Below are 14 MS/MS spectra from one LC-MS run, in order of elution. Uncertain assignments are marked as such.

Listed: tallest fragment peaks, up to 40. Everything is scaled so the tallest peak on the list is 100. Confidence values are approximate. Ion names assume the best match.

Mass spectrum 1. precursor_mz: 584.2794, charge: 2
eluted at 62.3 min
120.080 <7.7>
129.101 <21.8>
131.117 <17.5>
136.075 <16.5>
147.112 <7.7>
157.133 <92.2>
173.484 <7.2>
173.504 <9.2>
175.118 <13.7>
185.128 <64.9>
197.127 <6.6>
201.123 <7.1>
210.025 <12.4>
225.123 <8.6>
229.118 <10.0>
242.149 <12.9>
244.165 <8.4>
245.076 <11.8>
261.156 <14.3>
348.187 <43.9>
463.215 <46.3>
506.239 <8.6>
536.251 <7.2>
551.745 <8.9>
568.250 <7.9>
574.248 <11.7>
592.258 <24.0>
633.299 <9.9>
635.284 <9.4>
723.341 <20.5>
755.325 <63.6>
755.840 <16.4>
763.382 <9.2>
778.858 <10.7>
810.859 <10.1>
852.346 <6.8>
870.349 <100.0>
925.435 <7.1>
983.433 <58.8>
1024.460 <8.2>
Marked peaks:
129.101	y1-H2O+
136.075	imm(Y)
147.112	y1+
157.133	a2+
185.128	b2+
201.123	int ID-CO
229.118	int ID
245.076	int EN[Deamidated]
261.156	y2+
348.187	y3+
463.215	y4+
574.248	y5-H2O+
592.258	y5+
755.325	y6+
852.346	y7-H2O+
870.349	y7+
983.433	y8+
Plausible peptides:
  ALIDYEN[Deamidated]SNK: 0.99

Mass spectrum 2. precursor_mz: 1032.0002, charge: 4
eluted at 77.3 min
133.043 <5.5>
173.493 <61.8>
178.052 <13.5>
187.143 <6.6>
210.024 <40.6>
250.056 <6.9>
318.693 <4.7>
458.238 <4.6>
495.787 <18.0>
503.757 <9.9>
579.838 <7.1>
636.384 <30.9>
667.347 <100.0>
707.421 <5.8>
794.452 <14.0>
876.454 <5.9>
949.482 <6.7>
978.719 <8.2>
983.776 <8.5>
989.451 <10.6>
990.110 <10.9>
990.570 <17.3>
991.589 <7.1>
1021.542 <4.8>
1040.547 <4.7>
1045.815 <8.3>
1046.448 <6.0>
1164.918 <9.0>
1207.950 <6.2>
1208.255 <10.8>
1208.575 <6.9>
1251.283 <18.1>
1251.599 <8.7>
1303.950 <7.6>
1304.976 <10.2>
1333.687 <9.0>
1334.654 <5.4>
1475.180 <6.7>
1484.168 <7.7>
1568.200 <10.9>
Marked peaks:
133.043	imm(C(cam))
187.143	a2+
318.693	y6++
495.787	y10++
579.838	y12++
636.384	y6+
707.421	y7+
794.452	y8+
989.451	b27+++
990.570	y10+
1303.950	y37+++
Plausible peptides:
  TLC[Carbamidomethyl]EEEDEGHIRPQQAAARPSSAEDTSPAPVSAPAPPVR isolated at M+1: 0.55
  anything else: 0.45

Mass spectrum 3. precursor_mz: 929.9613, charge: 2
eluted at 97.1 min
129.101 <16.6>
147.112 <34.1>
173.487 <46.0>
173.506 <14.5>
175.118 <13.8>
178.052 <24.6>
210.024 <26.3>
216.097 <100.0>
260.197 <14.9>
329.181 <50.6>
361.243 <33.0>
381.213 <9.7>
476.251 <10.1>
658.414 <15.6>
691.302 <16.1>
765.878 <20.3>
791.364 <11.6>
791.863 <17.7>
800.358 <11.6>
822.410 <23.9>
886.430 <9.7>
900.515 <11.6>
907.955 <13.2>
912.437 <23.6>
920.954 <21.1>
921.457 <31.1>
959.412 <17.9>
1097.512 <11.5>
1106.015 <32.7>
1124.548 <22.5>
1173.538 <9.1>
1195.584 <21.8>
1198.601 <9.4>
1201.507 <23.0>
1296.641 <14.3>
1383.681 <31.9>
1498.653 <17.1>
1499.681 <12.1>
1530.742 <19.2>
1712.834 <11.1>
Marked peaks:
129.101	y1-H2O+
147.112	y1+
216.097	b2+
260.197	y2+
329.181	b3+
361.243	y3+
476.251	b4+
658.414	y6+
765.878	y14++
822.410	b8+
886.430	y16++
900.515	y8+
920.954	prec-H2O++
921.457	prec-NH3++
959.412	b9+
1124.548	y10+
1195.584	y11+
1201.507	b11+
1296.641	y12+
1383.681	y13+
1498.653	b14+
1530.742	y14+
1712.834	b16+
Plausible peptides:
  SQIFSTASDNQPTVTIK plus a sodium ion in place of a proton (+21.982 Da), site not determined: 0.90

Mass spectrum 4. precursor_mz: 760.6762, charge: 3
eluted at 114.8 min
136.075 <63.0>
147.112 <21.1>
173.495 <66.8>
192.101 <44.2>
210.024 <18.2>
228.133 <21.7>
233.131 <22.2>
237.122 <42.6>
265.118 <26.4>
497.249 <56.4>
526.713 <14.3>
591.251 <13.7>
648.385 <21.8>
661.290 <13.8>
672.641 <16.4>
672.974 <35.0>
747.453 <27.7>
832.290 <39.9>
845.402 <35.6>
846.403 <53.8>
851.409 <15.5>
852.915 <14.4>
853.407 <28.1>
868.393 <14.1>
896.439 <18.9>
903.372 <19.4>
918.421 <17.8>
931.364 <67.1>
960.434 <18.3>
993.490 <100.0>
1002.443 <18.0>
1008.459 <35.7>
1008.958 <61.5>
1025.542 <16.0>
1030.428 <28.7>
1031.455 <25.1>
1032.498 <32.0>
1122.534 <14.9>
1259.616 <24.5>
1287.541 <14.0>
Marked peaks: none made
Plausible peptides: no reliable match

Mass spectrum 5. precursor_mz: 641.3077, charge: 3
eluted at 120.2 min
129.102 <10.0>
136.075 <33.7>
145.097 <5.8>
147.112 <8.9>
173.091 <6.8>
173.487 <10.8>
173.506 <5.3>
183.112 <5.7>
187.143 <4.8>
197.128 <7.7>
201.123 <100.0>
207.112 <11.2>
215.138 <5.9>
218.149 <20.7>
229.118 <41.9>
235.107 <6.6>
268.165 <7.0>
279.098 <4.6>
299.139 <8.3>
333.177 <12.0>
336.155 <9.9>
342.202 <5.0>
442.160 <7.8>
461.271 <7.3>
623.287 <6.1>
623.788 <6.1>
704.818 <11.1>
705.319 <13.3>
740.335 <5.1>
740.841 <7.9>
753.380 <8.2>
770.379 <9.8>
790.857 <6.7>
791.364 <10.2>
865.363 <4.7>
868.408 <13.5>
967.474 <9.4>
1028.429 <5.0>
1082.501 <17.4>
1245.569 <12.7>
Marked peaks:
129.102	y1-H2O+
136.075	imm(Y)
145.097	int TA-CO
147.112	y1+
173.091	int TA
187.143	int LT-CO
197.128	int LT-H2O
201.123	a2+
207.112	int AY-CO
215.138	int LT
218.149	y2+
229.118	b2+
235.107	int AY
279.098	int YD
333.177	y3+
336.155	int TAY
342.202	b3+
442.160	int YYD
461.271	y4+
623.287	y10++
623.788	y10++ M+1
704.818	y11++
705.319	y11++ M+1
740.335	y12++
740.841	y12++ M+1
753.380	y6+
790.857	y13++
791.364	y13++ M+1
868.408	y7+
967.474	y8+
1082.501	y9+
1245.569	y10+
Plausible peptides:
  DLLTAYYDVDYEKN[Deamidated]AK: 0.99

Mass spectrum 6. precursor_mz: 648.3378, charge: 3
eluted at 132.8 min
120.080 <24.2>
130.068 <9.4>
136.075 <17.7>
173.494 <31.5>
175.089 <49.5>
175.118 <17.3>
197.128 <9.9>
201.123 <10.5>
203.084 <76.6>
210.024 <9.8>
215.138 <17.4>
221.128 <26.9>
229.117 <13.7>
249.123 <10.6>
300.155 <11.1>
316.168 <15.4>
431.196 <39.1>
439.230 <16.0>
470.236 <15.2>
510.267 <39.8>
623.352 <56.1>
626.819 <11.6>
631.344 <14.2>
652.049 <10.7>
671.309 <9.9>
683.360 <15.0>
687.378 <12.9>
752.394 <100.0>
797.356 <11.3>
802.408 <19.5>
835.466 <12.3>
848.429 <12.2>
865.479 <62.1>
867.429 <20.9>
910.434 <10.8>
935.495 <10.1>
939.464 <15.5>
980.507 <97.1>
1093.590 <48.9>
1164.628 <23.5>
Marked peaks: none made
Plausible peptides: unassigned

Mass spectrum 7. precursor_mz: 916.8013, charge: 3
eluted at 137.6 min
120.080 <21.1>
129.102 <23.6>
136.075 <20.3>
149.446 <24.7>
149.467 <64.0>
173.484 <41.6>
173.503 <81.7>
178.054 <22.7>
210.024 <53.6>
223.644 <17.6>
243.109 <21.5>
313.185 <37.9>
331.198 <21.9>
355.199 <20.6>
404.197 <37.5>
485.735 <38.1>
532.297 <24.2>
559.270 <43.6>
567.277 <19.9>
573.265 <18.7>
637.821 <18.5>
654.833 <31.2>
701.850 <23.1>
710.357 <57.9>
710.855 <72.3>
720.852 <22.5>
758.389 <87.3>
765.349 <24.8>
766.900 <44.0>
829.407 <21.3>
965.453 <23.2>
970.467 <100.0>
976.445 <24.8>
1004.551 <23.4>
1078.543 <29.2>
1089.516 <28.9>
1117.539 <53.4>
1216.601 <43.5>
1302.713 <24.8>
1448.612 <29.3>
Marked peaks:
120.080	imm(F)
129.102	y1-H2O+
243.109	int NQ
355.199	int PEK
404.197	y3+
485.735	y8++
532.297	y4+
559.270	y9++
567.277	int PDPEK
637.821	b11-NH3++
701.850	b12-NH3++
710.357	b12++
710.855	b12++ M+1
758.389	y6+
766.900	b13++
965.453	b8+
970.467	y8+
1078.543	b9+
1117.539	y9+
1216.601	y10+
Plausible peptides:
  C[Carbamidomethyl]KIDTHN[Ammonia-loss]IIVNQLVFPDPEKPC[Carbamidomethyl]K: 0.25
  C[Carbamidomethyl]KIDTHNIIVNQ[Ammonia-loss]LVFPDPEKPC[Carbamidomethyl]K: 0.05
  anything else: 0.70
The site of the modification is ambiguous.

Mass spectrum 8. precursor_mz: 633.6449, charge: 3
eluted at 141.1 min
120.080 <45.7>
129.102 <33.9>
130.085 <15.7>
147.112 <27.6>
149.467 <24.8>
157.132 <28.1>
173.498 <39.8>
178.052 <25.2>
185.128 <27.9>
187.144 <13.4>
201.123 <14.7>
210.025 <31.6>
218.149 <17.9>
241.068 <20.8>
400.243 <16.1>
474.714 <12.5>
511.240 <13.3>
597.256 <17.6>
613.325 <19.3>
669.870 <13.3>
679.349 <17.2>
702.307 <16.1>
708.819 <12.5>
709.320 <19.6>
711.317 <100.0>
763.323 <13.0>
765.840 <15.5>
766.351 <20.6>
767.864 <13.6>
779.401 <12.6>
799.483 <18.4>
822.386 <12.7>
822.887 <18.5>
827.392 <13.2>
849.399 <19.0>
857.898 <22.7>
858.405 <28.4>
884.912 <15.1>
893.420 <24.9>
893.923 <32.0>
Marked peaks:
120.080	imm(F)
129.102	y1-H2O+
130.085	y1-NH3+
147.112	y1+
157.132	a2+
185.128	b2+
201.123	y2-NH3+
218.149	y2+
708.819	y13++
709.320	y13++ M+1
765.840	y14++
822.386	y15++
822.887	y15++ M+1
857.898	y16++
858.405	y16++ M+1
884.912	y17-NH3++
893.420	y17++
893.923	y17++ M+1
Plausible peptides:
  LAALNPESNTSGLDIFAK + a calcium ion in place of two protons (+37.947 Da) (site open): 0.40
  anything else: 0.60

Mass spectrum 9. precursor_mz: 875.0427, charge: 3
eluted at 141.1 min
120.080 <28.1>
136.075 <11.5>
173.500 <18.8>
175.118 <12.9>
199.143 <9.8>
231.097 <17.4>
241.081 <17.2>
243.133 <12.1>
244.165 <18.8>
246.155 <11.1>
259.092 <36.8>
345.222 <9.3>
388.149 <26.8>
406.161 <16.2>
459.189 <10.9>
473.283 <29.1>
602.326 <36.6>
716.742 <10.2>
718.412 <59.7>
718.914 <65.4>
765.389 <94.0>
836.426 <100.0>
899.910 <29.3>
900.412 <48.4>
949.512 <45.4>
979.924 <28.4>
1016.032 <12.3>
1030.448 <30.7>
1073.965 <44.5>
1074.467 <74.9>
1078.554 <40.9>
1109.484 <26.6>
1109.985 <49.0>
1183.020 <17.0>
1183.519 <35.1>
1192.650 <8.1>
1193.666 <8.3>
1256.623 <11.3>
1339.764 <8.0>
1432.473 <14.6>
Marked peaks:
120.080	imm(F)
136.075	imm(Y)
175.118	y1+
231.097	a2+
241.081	b2-H2O+
243.133	int EI
246.155	y2+
259.092	b2+
345.222	y3+
388.149	b3-H2O+
406.161	b3+
459.189	b4-H2O+
473.283	y4+
602.326	y5+
765.389	y6+
836.426	y7+
899.910	y15++
900.412	y15++ M+1
949.512	y8+
979.924	y16++
1030.448	y17++
1073.965	y18++
1074.467	y18++ M+1
1078.554	y9+
1109.484	y19++
1109.985	y19++ M+1
1183.020	y20++
1183.519	y20++ M+1
1432.473	b12+
Plausible peptides:
  EEFASTC[Carbamidomethyl]PDDEEIELAYEQVAR with a sodium ion in place of a proton (+21.982 Da); the site is not settled: 0.90

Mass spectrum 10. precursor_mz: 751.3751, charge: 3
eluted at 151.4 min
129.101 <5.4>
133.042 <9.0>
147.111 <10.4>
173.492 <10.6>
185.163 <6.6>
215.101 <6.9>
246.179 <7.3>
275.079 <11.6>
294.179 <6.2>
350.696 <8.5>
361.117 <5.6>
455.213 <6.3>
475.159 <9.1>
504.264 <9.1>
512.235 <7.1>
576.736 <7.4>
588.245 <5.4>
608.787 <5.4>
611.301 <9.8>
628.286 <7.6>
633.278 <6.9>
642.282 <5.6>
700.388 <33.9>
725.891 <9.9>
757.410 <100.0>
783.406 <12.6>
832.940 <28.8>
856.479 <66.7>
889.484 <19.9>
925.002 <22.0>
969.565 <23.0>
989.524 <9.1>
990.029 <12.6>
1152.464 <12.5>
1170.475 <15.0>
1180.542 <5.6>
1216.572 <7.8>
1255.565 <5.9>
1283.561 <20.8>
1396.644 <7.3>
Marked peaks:
129.101	y1-H2O+
133.042	imm(C(cam))
147.111	y1+
246.179	y2+
275.079	b3+
350.696	y6++
361.117	int C[Carbamidomethyl]EA
455.213	int PVEE
475.159	b5+
504.264	y4+
588.245	b6+
700.388	y6+
757.410	y7+
783.406	y15++
832.940	y16++
856.479	y8+
889.484	y17++
925.002	y18++
969.565	y9+
989.524	y19++
990.029	y19++ M+1
1152.464	b12-H2O+
1170.475	b12+
1255.565	a13+
1283.561	b13+
1396.644	b14+
Plausible peptides:
  GGC[Carbamidomethyl]EAIVDTGTSLLVGPVEEVK + a sodium ion in place of a proton (+21.982 Da) (site open): 0.90

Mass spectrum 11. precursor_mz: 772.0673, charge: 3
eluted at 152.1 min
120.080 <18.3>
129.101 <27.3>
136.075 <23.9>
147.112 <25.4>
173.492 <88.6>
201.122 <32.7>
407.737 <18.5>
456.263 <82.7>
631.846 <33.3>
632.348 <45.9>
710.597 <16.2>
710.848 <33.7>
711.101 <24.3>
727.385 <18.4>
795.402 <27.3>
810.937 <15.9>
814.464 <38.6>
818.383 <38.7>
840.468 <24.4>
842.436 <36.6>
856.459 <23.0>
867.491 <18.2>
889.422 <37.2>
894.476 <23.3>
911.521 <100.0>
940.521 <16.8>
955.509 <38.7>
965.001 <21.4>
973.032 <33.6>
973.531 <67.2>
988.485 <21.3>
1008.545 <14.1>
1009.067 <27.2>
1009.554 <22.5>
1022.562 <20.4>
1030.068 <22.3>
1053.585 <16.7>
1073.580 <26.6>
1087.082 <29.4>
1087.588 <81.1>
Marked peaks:
129.101	y1-H2O+
147.112	y1+
201.122	y2-NH3+
818.383	y9+
889.422	y10+
894.476	y18++
940.521	b9+
988.485	y11+
1053.585	b10+
Plausible peptides:
  LLGDQKVDAILC[Carbamidomethyl]VAGGWAGGN[Deamidated]AK: 0.70
  anything else: 0.30

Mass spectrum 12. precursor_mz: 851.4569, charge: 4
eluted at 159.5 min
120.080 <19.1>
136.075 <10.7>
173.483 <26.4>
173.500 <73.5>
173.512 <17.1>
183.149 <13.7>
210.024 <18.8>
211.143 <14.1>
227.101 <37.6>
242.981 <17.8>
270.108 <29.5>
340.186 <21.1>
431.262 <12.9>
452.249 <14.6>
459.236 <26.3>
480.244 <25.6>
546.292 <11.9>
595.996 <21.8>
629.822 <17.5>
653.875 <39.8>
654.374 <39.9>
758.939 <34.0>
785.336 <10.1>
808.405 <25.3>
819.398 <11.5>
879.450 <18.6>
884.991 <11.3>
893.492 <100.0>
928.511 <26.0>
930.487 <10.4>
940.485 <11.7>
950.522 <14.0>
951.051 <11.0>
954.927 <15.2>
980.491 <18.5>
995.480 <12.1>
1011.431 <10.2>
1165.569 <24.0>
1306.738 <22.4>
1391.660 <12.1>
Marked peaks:
270.108	int PGD
340.186	int PEL
431.262	y4+
452.249	int PPKE
480.244	int PGDPL
546.292	y5+
595.996	y17+++
653.875	y12++
654.374	y12++ M+1
758.939	y14++
884.991	y17-NH3++
893.492	y17++
1165.569	b12+
1306.738	y12+
1391.660	b14+
Plausible peptides:
  GIPLPTGDTSPEPELLPGDPLPPPKEVIN[Deamidated]GNIK: 0.60
  anything else: 0.40

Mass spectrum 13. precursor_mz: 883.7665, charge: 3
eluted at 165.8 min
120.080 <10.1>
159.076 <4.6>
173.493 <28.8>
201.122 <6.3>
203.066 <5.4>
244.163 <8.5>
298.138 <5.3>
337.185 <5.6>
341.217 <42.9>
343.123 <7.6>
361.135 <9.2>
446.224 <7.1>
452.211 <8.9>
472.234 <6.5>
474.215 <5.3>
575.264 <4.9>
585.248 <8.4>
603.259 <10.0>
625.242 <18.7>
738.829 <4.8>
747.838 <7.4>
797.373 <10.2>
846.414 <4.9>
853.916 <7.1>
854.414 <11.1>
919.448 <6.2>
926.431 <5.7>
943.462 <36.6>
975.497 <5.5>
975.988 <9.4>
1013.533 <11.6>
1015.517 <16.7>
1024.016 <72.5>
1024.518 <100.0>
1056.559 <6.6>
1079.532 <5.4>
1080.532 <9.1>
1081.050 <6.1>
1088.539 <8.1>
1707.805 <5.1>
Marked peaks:
120.080	imm(F)
159.076	b2+
201.122	int SL
203.066	int SD
244.163	y2+
337.185	int PPAA
341.217	y3+
343.123	b4-H2O+
361.135	b4+
446.224	a5+
472.234	y8++
474.215	b5+
575.264	a6+
585.248	b6-H2O+
603.259	b6+
797.373	b8+
846.414	y7+
926.431	y8-NH3+
943.462	y8+
975.497	y18++
1015.517	y19-NH3++
1024.016	y19++
1024.518	y19++ M+1
1056.559	y9+
1079.532	y20-H2O++
1088.539	y20++
Plausible peptides:
  ASDSLEPPAADLFTGVLPNNYNPPK and a sodium ion in place of a proton (+21.982 Da), position not fixed by the fragments: 0.40
  anything else: 0.60

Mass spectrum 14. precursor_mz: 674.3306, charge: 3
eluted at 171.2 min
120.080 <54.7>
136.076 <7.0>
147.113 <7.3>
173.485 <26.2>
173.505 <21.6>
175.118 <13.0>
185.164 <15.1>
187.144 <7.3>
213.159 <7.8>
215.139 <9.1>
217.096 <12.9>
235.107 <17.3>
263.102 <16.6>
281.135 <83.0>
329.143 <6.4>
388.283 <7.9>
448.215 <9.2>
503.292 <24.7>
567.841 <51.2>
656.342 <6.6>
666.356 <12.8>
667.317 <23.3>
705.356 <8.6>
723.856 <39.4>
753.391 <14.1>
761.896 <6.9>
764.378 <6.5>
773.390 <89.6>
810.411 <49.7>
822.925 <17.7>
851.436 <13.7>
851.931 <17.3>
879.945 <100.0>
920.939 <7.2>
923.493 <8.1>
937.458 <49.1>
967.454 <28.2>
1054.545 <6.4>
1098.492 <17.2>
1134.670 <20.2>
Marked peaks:
120.080	imm(F)
136.076	imm(Y)
175.118	y1+
185.164	int VI-CO
213.159	int VI
235.107	a2+
263.102	b2+
503.292	y5+
666.356	y6+
667.317	y13++
723.856	y14++
753.391	y7+
764.378	y15-H2O++
773.390	y15++
810.411	y8+
822.925	y16++
851.436	y17++
851.931	y17++ M+1
879.945	y18++
923.493	y9+
937.458	y19++
967.454	b10+
1054.545	y10+
1098.492	b11+
Plausible peptides:
  FDGGVVIAADMLGSYGSLAR with a sodium ion in place of a proton (+21.982 Da) (unlocalised): 0.90

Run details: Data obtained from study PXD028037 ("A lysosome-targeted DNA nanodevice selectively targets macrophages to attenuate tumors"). Sampled organism(s): Mus musculus. Cells lysed in 4% sodium deoxycholate, reduced with DTT, alkylated with iodoacetamide, trypsin digested overnight, SDC removed by TFA precipitation, desalted on Oasis HLB µElution plate; LC-MS/MS on Orbitrap Fusion Lumos. Enzyme used for proteolysis: trypsin. Tandem mass spectra were obtained on Orbitrap Fusion Lumos by means of HCD fragmentation.